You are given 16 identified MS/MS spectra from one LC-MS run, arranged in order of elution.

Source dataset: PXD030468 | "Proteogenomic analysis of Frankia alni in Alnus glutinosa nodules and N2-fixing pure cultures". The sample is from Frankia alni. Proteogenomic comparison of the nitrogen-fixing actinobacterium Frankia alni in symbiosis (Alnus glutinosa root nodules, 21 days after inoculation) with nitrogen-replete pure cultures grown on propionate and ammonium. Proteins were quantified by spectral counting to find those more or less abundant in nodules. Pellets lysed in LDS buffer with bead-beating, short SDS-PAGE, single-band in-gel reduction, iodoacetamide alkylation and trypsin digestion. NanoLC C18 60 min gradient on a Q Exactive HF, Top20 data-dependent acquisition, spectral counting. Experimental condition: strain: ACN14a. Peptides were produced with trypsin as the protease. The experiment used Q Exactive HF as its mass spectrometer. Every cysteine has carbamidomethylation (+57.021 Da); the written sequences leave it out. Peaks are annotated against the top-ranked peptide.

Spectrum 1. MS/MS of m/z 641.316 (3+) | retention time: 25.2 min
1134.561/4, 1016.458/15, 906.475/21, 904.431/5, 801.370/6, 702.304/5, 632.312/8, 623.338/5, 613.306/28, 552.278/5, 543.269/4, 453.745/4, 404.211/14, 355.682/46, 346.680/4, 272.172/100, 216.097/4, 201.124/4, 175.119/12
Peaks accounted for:
  175.119 y1
  272.172 y2
  702.304 y6
  801.370 y7
  1016.458 y9
  613.306 b6
  355.682 b7++
  404.211 b8++
  906.475 b9
  453.745 b9++
  346.680 b7-H2O++
  552.278 b11-H2O++
  201.124 int(TV)
  216.097 int(NT)
Rank 1: QGRAEAPPVNTVEDADPR, 90%
Molecular formula: C79H128N26O30
Calculated mass: 1920.9290 Da
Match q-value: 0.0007
Taxon: Frankia alni
Neutral mass: 1920.926 Da

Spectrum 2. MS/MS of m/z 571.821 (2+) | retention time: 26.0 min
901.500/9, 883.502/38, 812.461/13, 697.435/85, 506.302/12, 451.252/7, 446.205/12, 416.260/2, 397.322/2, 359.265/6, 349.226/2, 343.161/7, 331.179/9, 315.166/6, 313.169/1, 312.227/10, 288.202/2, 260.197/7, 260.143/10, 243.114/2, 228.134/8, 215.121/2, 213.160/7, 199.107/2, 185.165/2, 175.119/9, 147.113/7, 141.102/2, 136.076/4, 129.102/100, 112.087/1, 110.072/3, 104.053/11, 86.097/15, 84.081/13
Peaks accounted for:
  175.119 y1
  288.202 y2
  416.260 y3
  697.435 y6
  349.226 y6++
  812.461 y7
  883.502 y8
  506.302 y9++
  260.143 b2
  331.179 b3
  446.205 b4
  243.114 b2-NH3
  313.169 b3-H2O
  315.166 int(KAD)
  84.081 imm(K-NH3)
  86.097 imm(L/I)
  104.053 imm(M)
  112.087 imm(R-NH3)
Rank 1: MKADPAIQLR, 99%
Molecular formula: C49H87N15O14S
Calculated mass: 1141.6278 Da
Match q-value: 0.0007
Taxon: Frankia alni
Neutral mass: 1141.627 Da

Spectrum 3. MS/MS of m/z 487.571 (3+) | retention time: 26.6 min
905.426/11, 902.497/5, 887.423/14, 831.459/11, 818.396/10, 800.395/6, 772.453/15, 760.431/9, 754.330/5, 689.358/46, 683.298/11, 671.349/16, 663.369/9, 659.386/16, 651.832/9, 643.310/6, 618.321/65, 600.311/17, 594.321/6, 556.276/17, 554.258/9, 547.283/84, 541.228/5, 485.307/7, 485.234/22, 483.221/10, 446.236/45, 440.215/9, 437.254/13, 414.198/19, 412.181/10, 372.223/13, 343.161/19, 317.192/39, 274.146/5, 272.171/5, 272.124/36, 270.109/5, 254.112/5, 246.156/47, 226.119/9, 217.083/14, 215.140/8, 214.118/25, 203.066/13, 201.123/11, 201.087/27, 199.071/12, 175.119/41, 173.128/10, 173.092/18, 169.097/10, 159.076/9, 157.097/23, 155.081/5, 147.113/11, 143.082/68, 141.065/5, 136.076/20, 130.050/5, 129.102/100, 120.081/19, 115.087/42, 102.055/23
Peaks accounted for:
  175.119 y1
  246.156 y2
  317.192 y3
  446.236 y4
  547.283 y5
  274.146 y5++
  618.321 y6
  689.358 y7
  818.396 y8
  905.426 y9
  440.215 y14+++
  143.082 b2
  214.118 b3
  343.161 b4
  414.198 b5
  485.234 b6
  556.276 b7
  643.310 b8
  600.311 y6-H2O
  671.349 y7-H2O
  800.395 y8-H2O
  887.423 y9-H2O
  754.330 b9-H2O
  115.087 a2
  141.065 int(AS-H2O)
  155.081 int(AT-H2O)
  159.076 int(AS)
  173.092 int(AT)
  199.071 int(SE-H2O)
  201.087 int(AE)
  217.083 int(SE)
  254.112 int(AAE-H2O)
  272.124 int(AAE)
  102.055 imm(E)
Rank 1: AAAEAAASEAATEAAR, 99%
Molecular formula: C58H97N19O25
Calculated mass: 1459.6903 Da
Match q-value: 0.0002
Taxon: Frankia alni
Neutral mass: 1459.691 Da

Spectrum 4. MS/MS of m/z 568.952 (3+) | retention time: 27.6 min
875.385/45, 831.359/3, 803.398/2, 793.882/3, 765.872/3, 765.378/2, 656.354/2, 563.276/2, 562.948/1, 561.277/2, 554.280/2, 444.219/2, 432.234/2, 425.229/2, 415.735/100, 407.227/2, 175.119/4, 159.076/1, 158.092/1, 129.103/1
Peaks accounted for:
  175.119 y1
  432.234 y3
  561.277 y4
  415.735 y6++
  159.076 b2
  875.385 b9
  765.872 b14++
  158.092 y1-NH3
  765.378 y13-NH3++
  793.882 y14-NH3++
  562.948 precursor-H2O+++
  563.276 precursor-NH3+++
  444.219 int(DRTA)
Rank 1: TGGTDRTADIREWAR, 90%
Molecular formula: C70H113N25O25
Calculated mass: 1703.8339 Da
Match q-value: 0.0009
Taxon: Frankia alni
Neutral mass: 1703.834 Da

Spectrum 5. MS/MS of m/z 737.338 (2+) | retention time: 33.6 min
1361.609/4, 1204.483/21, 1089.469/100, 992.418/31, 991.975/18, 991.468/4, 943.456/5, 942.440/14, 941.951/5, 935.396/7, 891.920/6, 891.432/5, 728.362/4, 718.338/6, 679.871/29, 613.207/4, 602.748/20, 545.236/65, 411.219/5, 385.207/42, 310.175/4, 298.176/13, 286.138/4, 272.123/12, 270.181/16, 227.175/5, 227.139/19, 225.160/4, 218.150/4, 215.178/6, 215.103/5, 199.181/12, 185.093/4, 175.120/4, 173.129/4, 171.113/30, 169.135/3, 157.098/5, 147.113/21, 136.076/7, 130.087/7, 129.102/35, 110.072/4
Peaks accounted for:
  147.113 y1
  310.175 y2
  411.219 y3
  718.338 y6
  935.396 y8
  992.418 y9
  1089.469 y10
  545.236 y10++
  1204.483 y11
  602.748 y11++
  171.113 b2
  270.181 b3
  385.207 b4
  129.102 y1-H2O
  130.087 y1-NH3
  157.098 int(GV)
  215.103 int(VD)
  272.123 int(GVD)
  136.076 imm(Y)
Rank 1: IGVDPGGCSGYTYK, 99%
Molecular formula: C64H96N16O22S
Calculated mass: 1472.6606 Da
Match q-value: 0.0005
Taxon: Frankia alni
Neutral mass: 1472.661 Da

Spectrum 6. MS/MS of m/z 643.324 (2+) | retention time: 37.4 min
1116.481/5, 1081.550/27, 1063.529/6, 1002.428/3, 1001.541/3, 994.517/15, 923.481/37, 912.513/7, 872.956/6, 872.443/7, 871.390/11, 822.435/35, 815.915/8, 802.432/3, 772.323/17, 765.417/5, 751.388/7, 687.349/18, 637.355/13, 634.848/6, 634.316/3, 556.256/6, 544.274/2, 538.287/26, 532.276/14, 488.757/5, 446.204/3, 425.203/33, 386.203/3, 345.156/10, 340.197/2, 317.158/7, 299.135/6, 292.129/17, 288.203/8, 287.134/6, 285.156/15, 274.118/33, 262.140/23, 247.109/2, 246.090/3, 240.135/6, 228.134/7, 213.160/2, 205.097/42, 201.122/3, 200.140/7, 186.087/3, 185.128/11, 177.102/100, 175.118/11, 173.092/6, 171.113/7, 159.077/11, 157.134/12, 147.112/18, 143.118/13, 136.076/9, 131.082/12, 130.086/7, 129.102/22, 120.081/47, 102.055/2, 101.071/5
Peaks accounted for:
  147.112 y1
  262.140 y2
  425.203 y3
  538.287 y4
  637.355 y5
  765.417 y6
  822.435 y7
  923.481 y8
  994.517 y9
  1081.550 y10
  205.097 b2
  292.129 b3
  129.102 y1-H2O
  130.086 y1-NH3
  488.757 y9-H2O++
  532.276 y10-H2O++
  274.118 b3-H2O
  345.156 b4-H2O
  446.204 b5-H2O
  177.102 a2
  634.316 precursor-H2O++
  131.082 int(SA-CO)
  159.077 int(SA)
  173.092 int(AT)
  186.087 int(GQ)
  200.140 int(QV-CO)
  213.160 int(VL)
  228.134 int(QV)
  285.156 int(GQV)
  287.134 int(TGQ)
  386.203 int(TGQV)
  101.071 imm(Q)
  120.081 imm(F)
  136.076 imm(Y)
Rank 1: GFSATGQVLYDK, 99%
Molecular formula: C58H88N14O19
Calculated mass: 1284.6350 Da
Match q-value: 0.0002
Taxon: Frankia alni
Neutral mass: 1284.633 Da

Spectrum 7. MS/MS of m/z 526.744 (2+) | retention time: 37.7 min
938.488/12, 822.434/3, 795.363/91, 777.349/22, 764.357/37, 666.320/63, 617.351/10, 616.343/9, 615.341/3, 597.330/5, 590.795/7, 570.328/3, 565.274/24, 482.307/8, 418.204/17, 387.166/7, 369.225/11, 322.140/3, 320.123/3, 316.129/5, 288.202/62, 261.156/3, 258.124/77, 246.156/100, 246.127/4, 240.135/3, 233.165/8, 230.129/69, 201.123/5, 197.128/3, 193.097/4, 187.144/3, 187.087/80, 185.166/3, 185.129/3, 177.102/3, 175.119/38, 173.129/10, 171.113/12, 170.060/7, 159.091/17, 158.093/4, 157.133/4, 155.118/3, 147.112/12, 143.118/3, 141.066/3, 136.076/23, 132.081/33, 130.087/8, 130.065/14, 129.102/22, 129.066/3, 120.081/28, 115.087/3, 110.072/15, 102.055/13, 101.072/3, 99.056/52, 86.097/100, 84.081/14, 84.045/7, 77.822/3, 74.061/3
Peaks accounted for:
  175.119 y1
  246.156 y2
  418.204 y4
  565.274 y5
  666.320 y6
  795.363 y7
  258.124 b2
  387.166 b3
  158.093 y1-NH3
  777.349 y7-H2O
  230.129 a2
  316.129 int(WE)
  320.123 int(FGD)
  74.061 imm(T)
  84.045 imm(E-H2O)
  102.055 imm(E)
  120.081 imm(F)
  159.091 imm(W)
Rank 1: AWETFGDAR, 99%
Molecular formula: C47H65N13O15
Calculated mass: 1051.4723 Da
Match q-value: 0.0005
Taxon: Frankia alni
Neutral mass: 1051.473 Da

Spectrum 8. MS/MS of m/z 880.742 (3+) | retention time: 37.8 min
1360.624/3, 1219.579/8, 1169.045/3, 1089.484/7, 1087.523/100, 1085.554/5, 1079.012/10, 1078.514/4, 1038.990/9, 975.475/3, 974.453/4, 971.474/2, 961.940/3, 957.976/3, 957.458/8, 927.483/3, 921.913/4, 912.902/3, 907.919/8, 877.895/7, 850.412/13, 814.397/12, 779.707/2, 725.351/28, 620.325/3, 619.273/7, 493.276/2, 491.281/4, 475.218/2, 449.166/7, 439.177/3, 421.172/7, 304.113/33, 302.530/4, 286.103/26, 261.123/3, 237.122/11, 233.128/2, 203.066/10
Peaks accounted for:
  491.281 y5
  620.325 y6
  814.397 y8
  927.483 y9
  1085.554 y11
  850.412 y16++
  907.919 y17++
  957.458 y18++
  1038.990 y19++
  1087.523 y20++
  1169.045 y21++
  779.707 y21+++
  1219.579 y22++
  203.066 b2
  304.113 b3
  1078.514 y20-H2O++
  1079.012 y20-NH3++
  286.103 b3-H2O
  449.166 b4-H2O
  233.128 int(YP-CO)
  261.123 int(YP)
  475.218 int(PYVD)
Rank 1: SDTYPYVDVREDDASIGHEASVSK, 99%
Molecular formula: C112H170N30O44
Calculated mass: 2639.1987 Da
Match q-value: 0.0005
Taxon: Frankia alni
Neutral mass: 2639.204 Da

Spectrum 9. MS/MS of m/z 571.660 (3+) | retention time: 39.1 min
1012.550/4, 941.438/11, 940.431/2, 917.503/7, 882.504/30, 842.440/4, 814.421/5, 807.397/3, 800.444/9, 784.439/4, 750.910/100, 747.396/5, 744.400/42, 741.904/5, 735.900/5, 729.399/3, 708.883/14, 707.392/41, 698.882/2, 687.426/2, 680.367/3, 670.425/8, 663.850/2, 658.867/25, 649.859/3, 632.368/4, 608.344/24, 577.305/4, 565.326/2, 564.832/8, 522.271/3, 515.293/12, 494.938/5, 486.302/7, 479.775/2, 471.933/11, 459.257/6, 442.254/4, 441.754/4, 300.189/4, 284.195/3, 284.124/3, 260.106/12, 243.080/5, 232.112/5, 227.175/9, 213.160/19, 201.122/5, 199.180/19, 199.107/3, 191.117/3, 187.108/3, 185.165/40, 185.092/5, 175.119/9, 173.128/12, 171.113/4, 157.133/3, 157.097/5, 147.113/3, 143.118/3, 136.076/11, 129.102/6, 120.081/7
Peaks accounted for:
  175.119 y1
  687.426 y6
  479.775 y9++
  515.293 y10++
  564.832 y11++
  608.344 y12++
  658.867 y13++
  707.392 y14++
  471.933 y14+++
  750.910 y15++
  800.444 y16++
  213.160 b2
  300.189 b3
  784.439 y7-H2O
  842.440 y8-NH3
  1012.550 y10-NH3
  649.859 y13-H2O++
  698.882 y14-NH3++
  741.904 y15-H2O++
  185.165 a2
  129.102 int(VG-CO)
  143.118 int(VA-CO)
  157.097 int(VG)
  171.113 int(VA)
  173.128 int(IS-CO)
  185.092 int(SP)
  187.108 int(VS)
  199.107 int(PT)
  201.122 int(IS)
Rank 1: LVSPTSVAVGDRVISGR, 99%
Molecular formula: C73H129N23O24
Calculated mass: 1711.9581 Da
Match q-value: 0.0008
Taxon: Frankia alni
Neutral mass: 1711.958 Da

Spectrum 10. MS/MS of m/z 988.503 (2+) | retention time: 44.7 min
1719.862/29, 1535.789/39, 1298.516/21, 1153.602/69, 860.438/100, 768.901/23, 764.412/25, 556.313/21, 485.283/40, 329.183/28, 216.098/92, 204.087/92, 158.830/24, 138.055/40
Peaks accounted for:
  485.283 y5
  556.313 y6
  764.412 y8
  1153.602 y11
  1535.789 y15
  1719.862 y17
  860.438 y17++
Rank 1: GAQPSPDAVELFHAAPGGVR, 90%
Molecular formula: C87H134N26O27
Calculated mass: 1974.9912 Da
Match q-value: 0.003
Taxon: Frankia alni
Neutral mass: 1974.991 Da

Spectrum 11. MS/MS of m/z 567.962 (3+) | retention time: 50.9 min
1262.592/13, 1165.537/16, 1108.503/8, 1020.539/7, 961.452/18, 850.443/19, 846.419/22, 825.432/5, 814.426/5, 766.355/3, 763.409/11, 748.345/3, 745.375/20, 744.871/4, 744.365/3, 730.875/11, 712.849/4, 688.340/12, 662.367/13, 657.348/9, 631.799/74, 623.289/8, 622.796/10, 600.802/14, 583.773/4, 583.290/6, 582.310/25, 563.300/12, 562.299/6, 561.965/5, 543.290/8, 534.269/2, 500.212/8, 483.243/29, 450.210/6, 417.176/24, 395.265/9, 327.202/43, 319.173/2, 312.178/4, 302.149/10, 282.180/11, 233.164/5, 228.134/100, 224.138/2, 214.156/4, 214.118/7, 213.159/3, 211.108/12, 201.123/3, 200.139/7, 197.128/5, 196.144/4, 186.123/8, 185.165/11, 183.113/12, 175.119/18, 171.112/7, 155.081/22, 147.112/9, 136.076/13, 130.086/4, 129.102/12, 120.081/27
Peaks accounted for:
  175.119 y1
  312.178 y2
  483.243 y4
  582.310 y5
  745.375 y6
  846.419 y7
  961.452 y8
  1165.537 y10
  1262.592 y11
  631.799 y11++
  688.340 y12++
  228.134 b2
  327.202 b3
  622.796 y11-H2O++
  623.289 y11-NH3++
  211.108 b2-NH3
  200.139 a2
  155.081 int(PG)
  185.165 int(VI-CO)
  186.123 int(NV-CO)
  213.159 int(VI)
  214.118 int(NV)
  302.149 int(PGF)
  417.176 int(PGFD)
  120.081 imm(F)
  136.076 imm(Y)
Rank 1: LNVIPGFDTYVGNHR, 99%
Molecular formula: C77H116N22O22
Calculated mass: 1700.8635 Da
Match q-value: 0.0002
Taxon: Frankia alni
Neutral mass: 1700.864 Da

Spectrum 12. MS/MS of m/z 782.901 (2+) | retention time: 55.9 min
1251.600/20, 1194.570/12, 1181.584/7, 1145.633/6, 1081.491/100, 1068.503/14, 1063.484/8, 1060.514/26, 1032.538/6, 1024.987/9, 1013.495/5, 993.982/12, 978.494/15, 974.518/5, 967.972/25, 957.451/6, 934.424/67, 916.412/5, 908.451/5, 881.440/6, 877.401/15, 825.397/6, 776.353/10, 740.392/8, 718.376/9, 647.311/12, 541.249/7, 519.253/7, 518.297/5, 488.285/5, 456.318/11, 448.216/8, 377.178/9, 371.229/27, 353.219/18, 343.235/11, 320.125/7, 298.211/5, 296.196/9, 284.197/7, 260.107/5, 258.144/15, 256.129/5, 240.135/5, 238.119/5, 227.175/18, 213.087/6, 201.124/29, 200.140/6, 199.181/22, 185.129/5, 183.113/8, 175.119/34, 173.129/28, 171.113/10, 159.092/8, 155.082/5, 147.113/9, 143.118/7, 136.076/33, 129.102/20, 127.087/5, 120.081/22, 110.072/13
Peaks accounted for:
  175.119 y1
  377.178 y3
  448.216 y4
  519.253 y5
  647.311 y6
  776.353 y7
  877.401 y8
  934.424 y9
  1081.491 y10
  541.249 y10++
  1194.570 y11
  1251.600 y12
  201.124 b2
  371.229 b4
  916.412 y9-H2O
  1063.484 y10-H2O
  183.113 b2-H2O
  296.196 b3-H2O
  353.219 b4-H2O
  173.129 a2
  343.235 a4
  143.118 int(LG-CO)
  171.113 int(LG)
  240.135 int(SLG-H2O)
  258.144 int(SLG)
  284.197 int(LGI)
  120.081 imm(F)
Rank 1: LSLGIFGTEQAASDR, 99%
Molecular formula: C67H109N19O24
Calculated mass: 1563.7893 Da
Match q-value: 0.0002
Taxon: Frankia alni
Neutral mass: 1563.787 Da
Likely interfering peptide: GPTELGWDLDTYAK (2+), giving y1 147.113, b2 155.082, b3 256.129, y7 825.397, y9 1068.503, y10 1181.584

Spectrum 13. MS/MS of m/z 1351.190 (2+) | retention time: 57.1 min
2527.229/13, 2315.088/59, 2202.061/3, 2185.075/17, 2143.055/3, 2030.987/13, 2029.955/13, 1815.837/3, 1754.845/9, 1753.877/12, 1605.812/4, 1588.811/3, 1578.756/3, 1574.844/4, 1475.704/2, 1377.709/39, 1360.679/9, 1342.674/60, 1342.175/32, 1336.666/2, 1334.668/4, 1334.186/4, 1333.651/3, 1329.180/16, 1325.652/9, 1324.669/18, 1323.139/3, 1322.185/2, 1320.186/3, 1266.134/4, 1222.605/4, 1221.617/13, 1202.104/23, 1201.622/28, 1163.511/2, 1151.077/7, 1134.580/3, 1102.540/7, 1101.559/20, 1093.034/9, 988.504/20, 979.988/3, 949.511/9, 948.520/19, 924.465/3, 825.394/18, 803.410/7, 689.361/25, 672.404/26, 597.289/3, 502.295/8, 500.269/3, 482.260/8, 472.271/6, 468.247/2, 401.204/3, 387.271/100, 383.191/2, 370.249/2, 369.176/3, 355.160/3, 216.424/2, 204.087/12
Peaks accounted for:
  387.271 y3
  502.295 y4
  672.404 y6
  948.520 y8
  1134.580 y10
  1221.617 y11
  1377.709 y12
  689.361 y12++
  1605.812 y14
  803.410 y14++
  924.465 y16++
  988.504 y17++
  2202.061 y19
  1101.559 y19++
  1151.077 y20++
  1201.622 y21++
  1266.134 y22++
  401.204 b4
  500.269 b5
  1324.669 b12
  1753.877 b16
  2029.955 b18
  2315.088 b21
  2527.229 b23
  370.249 y3-NH3
  1360.679 y12-NH3
  1475.704 y13-NH3
  1588.811 y14-NH3
  979.988 y17-NH3++
  2185.075 y19-NH3
  1093.034 y19-NH3++
  383.191 b4-H2O
  482.260 b5-H2O
  949.511 b9-H2O
  1342.175 precursor-H2O++
  1342.674 precursor-NH3++
  355.160 int(PEQ)
  468.247 int(PEQL)
  597.289 int(PEQLE)
Rank 1: IGETVPEQLEIDRSGEFEAVDVLR, 99%
Molecular formula: C117H189N31O42
Calculated mass: 2700.3606 Da
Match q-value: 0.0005
Taxon: Frankia alni
Neutral mass: 2700.365 Da

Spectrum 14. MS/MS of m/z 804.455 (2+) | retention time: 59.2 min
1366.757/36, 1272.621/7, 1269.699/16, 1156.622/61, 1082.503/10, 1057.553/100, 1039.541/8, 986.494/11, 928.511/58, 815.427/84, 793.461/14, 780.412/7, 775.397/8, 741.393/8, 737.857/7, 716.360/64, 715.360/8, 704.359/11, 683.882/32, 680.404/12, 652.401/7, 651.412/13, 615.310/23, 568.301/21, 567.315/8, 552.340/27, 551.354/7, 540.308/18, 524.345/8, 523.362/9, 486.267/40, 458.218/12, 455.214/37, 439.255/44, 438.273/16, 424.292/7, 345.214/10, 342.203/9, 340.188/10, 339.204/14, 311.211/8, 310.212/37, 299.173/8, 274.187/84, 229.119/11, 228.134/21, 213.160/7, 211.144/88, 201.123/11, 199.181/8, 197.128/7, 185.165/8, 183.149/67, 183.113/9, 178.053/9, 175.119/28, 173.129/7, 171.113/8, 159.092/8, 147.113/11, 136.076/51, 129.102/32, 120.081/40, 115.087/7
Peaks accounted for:
  175.119 y1
  274.187 y2
  486.267 y4
  615.310 y5
  716.360 y6
  815.427 y7
  928.511 y8
  1057.553 y9
  1156.622 y10
  1269.699 y11
  1366.757 y12
  683.882 y12++
  339.204 b4
  551.354 b6
  680.404 b7
  1039.541 y9-H2O
  523.362 a6
  652.401 a7
  171.113 int(GI)
  173.129 int(VT-CO)
  183.113 int(VT-H2O)
  183.149 int(IP-CO)
  185.165 int(LV-CO)
  201.123 int(VT)
  211.144 int(IP)
  213.160 int(LV)
  229.119 int(VE)
  310.212 int(PLV)
  342.203 int(LVE)
  439.255 int(PLVE)
  552.340 int(PLVEI)
  651.412 int(PLVEIV)
Rank 1: AGIPLVEIVTEPDVR, 99%
Molecular formula: C72H122N18O23
Calculated mass: 1606.8930 Da
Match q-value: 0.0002
Taxon: Frankia alni
Neutral mass: 1606.895 Da

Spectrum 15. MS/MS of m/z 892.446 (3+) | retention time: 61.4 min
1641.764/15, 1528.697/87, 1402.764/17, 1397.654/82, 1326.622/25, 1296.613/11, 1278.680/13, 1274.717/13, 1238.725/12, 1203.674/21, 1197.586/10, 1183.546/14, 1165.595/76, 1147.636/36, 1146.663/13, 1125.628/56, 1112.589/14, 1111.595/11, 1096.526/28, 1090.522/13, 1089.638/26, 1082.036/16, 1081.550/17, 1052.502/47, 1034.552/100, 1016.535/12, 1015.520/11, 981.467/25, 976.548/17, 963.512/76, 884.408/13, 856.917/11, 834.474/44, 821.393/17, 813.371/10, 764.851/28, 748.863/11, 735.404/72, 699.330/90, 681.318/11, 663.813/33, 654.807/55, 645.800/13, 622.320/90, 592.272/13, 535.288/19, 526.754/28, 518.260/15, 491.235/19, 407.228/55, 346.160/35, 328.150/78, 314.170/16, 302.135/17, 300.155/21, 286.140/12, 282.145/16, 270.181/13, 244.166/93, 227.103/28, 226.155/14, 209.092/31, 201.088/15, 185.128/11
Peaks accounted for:
  244.166 y2
  407.228 y3
  535.288 y4
  622.320 y5
  735.404 y6
  834.474 y7
  963.512 y8
  1034.552 y9
  1147.636 y10
  1278.680 y11
  1081.550 y19++
  1165.595 y21++
  346.160 b3
  1096.526 b10
  1197.586 b11
  1326.622 b12
  663.813 b12++
  1397.654 b13
  699.330 b13++
  1528.697 b14
  764.851 b14++
  821.393 b15++
  856.917 b16++
  226.155 y2-H2O
  518.260 y4-NH3
  1016.535 y9-H2O
  227.103 b2-H2O
  328.150 b3-H2O
  654.807 b12-H2O++
  185.128 int(IA)
  201.088 int(AE)
  282.145 int(TTP-H2O)
  300.155 int(TTP)
  302.135 int(AET)
  314.170 int(IAE)
Rank 1: (+42.01)-TTTPAPERAETEAMIAEVLSQYPK, 99%
Molecular formula: C116H187N29O41S
Calculated mass: 2674.3160 Da
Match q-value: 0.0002
Taxon: Frankia alni
Neutral mass: 2674.316 Da

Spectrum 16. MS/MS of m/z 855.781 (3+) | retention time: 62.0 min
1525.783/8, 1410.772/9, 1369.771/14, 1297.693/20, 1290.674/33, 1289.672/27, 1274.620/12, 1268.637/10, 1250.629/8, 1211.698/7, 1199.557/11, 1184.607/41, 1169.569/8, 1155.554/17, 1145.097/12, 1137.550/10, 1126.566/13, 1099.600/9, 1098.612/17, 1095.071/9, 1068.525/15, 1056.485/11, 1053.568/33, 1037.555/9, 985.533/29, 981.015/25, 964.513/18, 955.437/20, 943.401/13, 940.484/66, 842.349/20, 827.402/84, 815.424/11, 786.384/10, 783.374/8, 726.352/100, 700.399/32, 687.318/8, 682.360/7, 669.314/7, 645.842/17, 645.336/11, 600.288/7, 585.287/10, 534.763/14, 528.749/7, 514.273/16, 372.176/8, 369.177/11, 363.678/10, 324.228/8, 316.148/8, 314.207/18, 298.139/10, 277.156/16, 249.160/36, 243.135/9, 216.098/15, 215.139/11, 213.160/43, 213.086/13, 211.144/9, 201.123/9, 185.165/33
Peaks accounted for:
  514.273 y4
  726.352 y6
  363.678 y6++
  827.402 y7
  940.484 y8
  1053.568 y9
  1184.607 y10
  1297.693 y11
  1410.772 y12
  1126.566 y21++
  213.160 b2
  314.207 b3
  1155.554 b12
  1268.637 b13
  1137.550 b12-H2O
  1250.629 b13-H2O
  185.165 a2
  213.086 int(PD)
  215.139 int(LT)
  298.139 int(PAE)
  369.177 int(PAEA)
Rank 1: VLTPAEASAEADIIMLLTPDTTHR, 90%
Molecular formula: C111H185N29O38S
Calculated mass: 2564.3156 Da
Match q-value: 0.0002
Taxon: Frankia alni
Neutral mass: 2564.321 Da